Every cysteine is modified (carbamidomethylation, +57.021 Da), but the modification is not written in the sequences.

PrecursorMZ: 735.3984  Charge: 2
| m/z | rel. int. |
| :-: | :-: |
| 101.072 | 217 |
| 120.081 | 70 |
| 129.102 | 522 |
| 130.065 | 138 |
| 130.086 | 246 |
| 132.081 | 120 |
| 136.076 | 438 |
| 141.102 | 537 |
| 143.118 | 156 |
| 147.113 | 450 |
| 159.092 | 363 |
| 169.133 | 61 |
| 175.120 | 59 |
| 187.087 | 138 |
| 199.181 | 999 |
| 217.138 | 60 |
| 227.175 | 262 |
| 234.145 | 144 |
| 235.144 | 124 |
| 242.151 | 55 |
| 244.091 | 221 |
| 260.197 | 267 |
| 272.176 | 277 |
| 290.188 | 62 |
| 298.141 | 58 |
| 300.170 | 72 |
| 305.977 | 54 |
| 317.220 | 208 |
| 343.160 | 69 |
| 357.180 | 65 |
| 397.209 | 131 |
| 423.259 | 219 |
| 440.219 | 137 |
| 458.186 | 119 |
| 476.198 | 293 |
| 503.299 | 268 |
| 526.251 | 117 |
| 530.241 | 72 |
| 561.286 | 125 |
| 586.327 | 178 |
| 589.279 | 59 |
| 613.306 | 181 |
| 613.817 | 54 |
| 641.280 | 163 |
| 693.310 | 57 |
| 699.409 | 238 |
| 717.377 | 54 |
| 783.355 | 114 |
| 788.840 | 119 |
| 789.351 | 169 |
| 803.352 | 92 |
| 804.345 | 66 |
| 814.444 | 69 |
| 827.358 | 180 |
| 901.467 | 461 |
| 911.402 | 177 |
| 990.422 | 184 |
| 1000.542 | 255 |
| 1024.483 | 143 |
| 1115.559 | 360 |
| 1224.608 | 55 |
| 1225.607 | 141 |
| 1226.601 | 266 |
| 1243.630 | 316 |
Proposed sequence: IIQDVSDLYYIK
Match confidence: confident, 99%
Other candidates: -
PTMs: none
Precursor mass error: +0.6 ppm
Bond coverage: 10 of 11
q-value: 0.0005
Taxon: Clostridioides difficile
Observed mass: 1468.782 Da
Fragment ions: a2 at 199.181 | y1-H2O at 129.102 | y7 at 901.467 | y1 at 147.113 | imm Y at 136.076 | y9 at 1115.559 | y10 at 1243.630 | y2 at 260.197 | y10-NH3 at 1226.601 | b2 at 227.175 | y8 at 1000.542 | y1-NH3 at 130.086 | y5 at 699.409 | y3 at 423.259 | imm Q at 101.072 | y10-H2O++ at 613.306 | y4 at 586.327 | y10-H2O at 1225.607 | LYY internal at 440.219 | y6 at 814.444 | QDV internal at 343.160 | IQD internal at 357.180 | IQ internal at 242.151

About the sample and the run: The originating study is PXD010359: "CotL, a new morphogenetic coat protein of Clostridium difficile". The sample was sourced from Clostridioides difficile 630. The protein sample was treated with trypsin for digestion. Precursors were fragmented using HCD; instrument: Q Exactive HF.